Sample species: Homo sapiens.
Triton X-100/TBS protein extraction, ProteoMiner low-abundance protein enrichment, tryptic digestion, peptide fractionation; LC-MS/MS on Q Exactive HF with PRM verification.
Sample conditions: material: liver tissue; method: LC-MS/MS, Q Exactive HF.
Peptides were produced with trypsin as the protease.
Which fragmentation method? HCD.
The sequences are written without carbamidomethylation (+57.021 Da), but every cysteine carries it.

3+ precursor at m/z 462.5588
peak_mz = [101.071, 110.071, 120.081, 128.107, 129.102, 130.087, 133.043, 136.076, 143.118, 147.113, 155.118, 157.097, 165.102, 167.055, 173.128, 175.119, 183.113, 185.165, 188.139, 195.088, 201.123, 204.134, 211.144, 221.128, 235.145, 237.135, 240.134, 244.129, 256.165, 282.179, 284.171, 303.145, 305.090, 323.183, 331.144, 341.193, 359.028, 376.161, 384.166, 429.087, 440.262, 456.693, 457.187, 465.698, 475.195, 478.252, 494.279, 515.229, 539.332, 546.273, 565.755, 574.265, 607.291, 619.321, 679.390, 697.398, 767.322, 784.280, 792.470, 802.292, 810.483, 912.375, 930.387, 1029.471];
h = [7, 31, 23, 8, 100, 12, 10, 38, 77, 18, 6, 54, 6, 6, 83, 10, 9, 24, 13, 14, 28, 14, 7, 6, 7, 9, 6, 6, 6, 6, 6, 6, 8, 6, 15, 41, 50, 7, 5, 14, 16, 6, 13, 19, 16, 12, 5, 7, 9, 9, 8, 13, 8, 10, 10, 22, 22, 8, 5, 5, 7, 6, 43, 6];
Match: (+43.01)-LVTVYCEHGHK, probability 99%
PTMs: carbamylation on the N-terminus
Theoretical neutral mass: 1384.6558 Da
Share of listed intensity explained: 56%
Source protein: 2-oxoadipate dehydrogenase complex component E1 (DHTKD1, Q96HY7)
Protein's organism: Homo sapiens
Measured neutral mass: 1384.655 Da
Order not fixed by the main ion series: none
Marked peaks:
- 129.102: a1
- 173.128: internal VT-CO
- 157.097: b1
- 930.387: y7
- 341.193: y3
- 136.076: imm Y
- 110.071: imm H
- 201.123: internal VT
- 767.322: y6
- 465.698: y7++
- 147.113: y1
- 195.088: internal HG
- 457.187: y7-NH3++
- 130.087: y1-NH3
- 478.252: y4
- 133.043: imm C(cam)
- 183.113: internal VT-H2O
- 565.755: y9++
- 607.291: y5
- 515.229: y8++
- 284.171: y2
- 323.183: y3-H2O
- 912.375: y7-H2O
- 256.165: b2
- 456.693: y7-H2O++
- 384.166: y6++